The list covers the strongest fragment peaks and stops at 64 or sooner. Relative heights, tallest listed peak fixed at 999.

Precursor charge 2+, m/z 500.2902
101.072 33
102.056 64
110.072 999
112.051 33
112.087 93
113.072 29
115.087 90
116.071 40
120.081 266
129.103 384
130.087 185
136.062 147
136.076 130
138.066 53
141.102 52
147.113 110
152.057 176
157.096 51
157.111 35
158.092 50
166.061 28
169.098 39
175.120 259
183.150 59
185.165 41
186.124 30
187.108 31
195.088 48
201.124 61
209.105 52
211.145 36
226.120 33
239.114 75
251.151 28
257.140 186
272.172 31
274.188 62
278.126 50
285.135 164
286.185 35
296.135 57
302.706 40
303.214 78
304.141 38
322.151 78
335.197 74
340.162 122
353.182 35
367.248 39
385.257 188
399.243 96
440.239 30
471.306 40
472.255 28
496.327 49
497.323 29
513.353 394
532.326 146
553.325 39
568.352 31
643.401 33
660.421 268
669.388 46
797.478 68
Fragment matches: 110.072 -> H immonium | 112.087 -> R-NH3 immonium | 120.081 -> F immonium | 129.103 -> y1-H2O | 130.087 -> y1-NH3 | 147.113 -> y1 | 183.150 -> int. PL-CO | 211.145 -> int. PL | 239.114 -> int. TH | 257.140 -> int. HF-CO | 285.135 -> int. HF | 286.185 -> y2-NH3 | 303.214 -> y2 | 322.151 -> b3-H2O | 340.162 -> b3 | 367.248 -> int. PLR | 399.243 -> y6²⁺ | 496.327 -> y4-NH3 | 513.353 -> y4 | 660.421 -> y5 | 797.478 -> y6
Likeliest peptide: TTHFPLRK (confidence 0.99)
Modifications: none
Calculated monoisotopic mass: 998.5661 Da
Mass error: -0.3 ppm
Matched intensity: 59%
Observed mass: 998.566 Da
Stretches of unproven order: P5-L6

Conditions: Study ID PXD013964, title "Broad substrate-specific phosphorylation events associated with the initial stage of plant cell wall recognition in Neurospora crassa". Material from Neurospora crassa was analysed. Digestion enzyme: trypsin. Instrument | Q Exactive.